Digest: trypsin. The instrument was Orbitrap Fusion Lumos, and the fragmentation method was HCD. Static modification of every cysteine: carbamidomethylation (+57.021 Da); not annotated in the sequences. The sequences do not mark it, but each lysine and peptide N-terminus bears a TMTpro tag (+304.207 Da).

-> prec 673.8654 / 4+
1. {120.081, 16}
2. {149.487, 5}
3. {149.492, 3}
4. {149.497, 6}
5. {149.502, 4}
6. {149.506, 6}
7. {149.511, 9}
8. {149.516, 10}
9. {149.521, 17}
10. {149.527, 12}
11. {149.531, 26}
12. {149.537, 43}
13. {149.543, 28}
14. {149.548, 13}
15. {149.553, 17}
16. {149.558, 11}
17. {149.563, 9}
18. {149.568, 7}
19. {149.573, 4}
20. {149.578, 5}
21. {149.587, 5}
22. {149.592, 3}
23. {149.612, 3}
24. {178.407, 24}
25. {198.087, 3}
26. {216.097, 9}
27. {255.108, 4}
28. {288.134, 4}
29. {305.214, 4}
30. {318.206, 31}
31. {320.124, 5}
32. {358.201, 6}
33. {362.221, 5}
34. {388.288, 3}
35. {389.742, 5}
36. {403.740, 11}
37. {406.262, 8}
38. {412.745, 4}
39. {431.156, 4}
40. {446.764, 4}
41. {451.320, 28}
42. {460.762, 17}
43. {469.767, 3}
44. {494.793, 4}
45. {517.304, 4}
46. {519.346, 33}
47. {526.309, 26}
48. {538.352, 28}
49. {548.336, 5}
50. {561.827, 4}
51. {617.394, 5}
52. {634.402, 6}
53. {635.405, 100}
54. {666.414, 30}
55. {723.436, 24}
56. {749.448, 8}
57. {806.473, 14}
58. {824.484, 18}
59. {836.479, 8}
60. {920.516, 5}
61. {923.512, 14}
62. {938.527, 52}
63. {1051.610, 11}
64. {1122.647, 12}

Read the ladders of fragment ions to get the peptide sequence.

The neutral mass is 2691.432 Da for the 4+ precursor at m/z 673.8654.

Here is the y series, read from the C-terminus and starting from water plus a proton (19.018):
y1 451.320: +432.302 = K(+304.21)
y2 538.352: +87.032 = S
y3 635.405: +97.053 = P
y4 749.448: +114.043 = N
y5 836.479: +87.031 = S
y6 923.512: +87.033 = S
What remains between the final y ion and the whole peptide (MH+)? 1768.93 = unidentified residues

b series, read from the N-terminus, starting from a proton (1.007):
b1 406.262: +405.255 = T with the terminal +304.21
b2 519.346: +113.084 = L/I
b3 666.414: +147.068 = F
b4 723.436: +57.022 = G
b5 824.484: +101.048 = T
b6 938.527: +114.043 = N
b7 1051.610: +113.083 = L/I
b8 1122.647: +71.037 = A

Joining the ladders at b 1122.647 and y 923.512: 647.29 = unidentified residues

Result: TLFGTNLA[gap 647.29]SSNPSK, incomplete where a mass is shown. Each L may be isoleucine.

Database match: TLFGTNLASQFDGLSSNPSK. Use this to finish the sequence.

647.29 = SQFDGL (calculated 647.291)
Peptide mass: 2691.436 Da (calculated).

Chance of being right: 99%
Explained peaks: 451.320 = y1+ +K, 538.352 = y2+ +S, 635.405 = y3+ +P, 318.206 = y3++, 749.448 = y4+ +N, 836.479 = y5+ +S, 923.512 = y6+ +S, 406.262 = b1+ +T, 519.346 = b2+ +L, 666.414 = b3+ +F, 723.436 = b4+ +G, 824.484 = b5+ +T, 938.527 = b6+ +N, 1051.610 = b7+ +L, 1122.647 = b8+ +A, 617.394 = y3-H2O+, 806.473 = b5-H2O+, 920.516 = b6-H2O+, 198.087 = internal-TN-H2O, 216.097 = internal-TN, 320.124 = internal-FDG, 120.081 = immonium F, 305.214 = tag ion